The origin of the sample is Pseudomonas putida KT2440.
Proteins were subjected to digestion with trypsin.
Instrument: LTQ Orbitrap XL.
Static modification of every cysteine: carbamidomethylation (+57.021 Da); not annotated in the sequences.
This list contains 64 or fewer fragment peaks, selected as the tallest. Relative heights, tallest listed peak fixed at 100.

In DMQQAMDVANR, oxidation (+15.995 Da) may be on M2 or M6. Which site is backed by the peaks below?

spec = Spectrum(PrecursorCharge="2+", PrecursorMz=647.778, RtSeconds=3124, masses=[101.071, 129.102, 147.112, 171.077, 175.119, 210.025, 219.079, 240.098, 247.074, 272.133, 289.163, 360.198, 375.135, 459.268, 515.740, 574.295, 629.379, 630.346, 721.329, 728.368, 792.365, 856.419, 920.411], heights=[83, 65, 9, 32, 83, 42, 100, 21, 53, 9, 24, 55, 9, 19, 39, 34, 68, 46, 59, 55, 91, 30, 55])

So it is M6: DMQQAM[Oxidation]DVANR. Agreement with b2 at 247.074, y6 at 721.329 and y7 at 792.365 is found for M6 but not for M2.

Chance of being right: 99%
Peaks accounted for: 101.071 imm. Q, 175.119 y1, 219.079 a2, 247.074 b2, 272.133 y2-NH3, 289.163 y2, 360.198 y3, 375.135 b3, 459.268 y4, 515.740 y9-H2O++, 574.295 y5, 721.329 y6, 728.368 y7-CH4SO, 792.365 y7